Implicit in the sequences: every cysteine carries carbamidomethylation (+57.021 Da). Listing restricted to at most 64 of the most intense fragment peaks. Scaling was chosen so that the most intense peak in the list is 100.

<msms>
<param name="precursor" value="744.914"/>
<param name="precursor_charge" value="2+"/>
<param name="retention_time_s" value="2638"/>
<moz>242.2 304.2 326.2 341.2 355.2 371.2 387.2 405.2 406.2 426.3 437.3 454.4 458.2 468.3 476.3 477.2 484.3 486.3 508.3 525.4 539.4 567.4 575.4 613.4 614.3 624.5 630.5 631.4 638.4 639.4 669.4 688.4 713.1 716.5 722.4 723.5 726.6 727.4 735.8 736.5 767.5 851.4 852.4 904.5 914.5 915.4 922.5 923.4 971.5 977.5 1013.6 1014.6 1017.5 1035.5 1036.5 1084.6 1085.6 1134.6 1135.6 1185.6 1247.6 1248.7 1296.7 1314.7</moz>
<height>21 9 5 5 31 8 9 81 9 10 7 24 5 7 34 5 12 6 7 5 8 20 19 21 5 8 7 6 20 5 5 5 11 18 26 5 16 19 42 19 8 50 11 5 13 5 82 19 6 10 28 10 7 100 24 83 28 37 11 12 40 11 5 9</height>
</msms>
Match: LQLVLAEM(+15.99)VATER [very high]
Molecular formula: C64H113N17O21S | Calculated monoisotopic mass: 1487.8018 Da | Residues whose order the peaks leave open: none
Fragment ions: 242.2 b2; 304.2 y2; 355.2 b3; 387.2 y3-H2O; 405.2 y3; 406.2 y3 isotope; 426.3 a4 or y7^2+; 437.3 b4-NH3; 454.4 b4; 458.2 y4-H2O; 476.3 y4; 477.2 y4 isotope; 539.4 a5; 567.4 b5; 575.4 y5; 624.5 y11^2+; 638.4 b6; 639.4 b6 isotope; 688.4 y12^2+; 722.4 y6; 723.5 y6 isotope; 735.8 prec-H2O^2+; 767.5 b7; 851.4 y7; 852.4 y7 isotope; 904.5 y8-H2O; 914.5 b8; 915.4 b8 isotope; 922.5 y8; 923.4 y8 isotope; 1013.6 b9; 1014.6 b9 isotope; 1017.5 y9-H2O; 1035.5 y9; 1036.5 y9 isotope; 1084.6 b10; 1085.6 b10 isotope; 1134.6 y10; 1135.6 y10 isotope; 1185.6 b11; 1247.6 y11; 1248.7 y11 isotope; 1296.7 b12-H2O; 1314.7 b12

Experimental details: The sample: run type: standard; material: synthetic tryptic peptide pool. Which instrument and fragmentation? Orbitrap Fusion ETD and CID. The fragment scans are low resolution (about ±0.5 m/z). Origin: chemical peptide synthesis.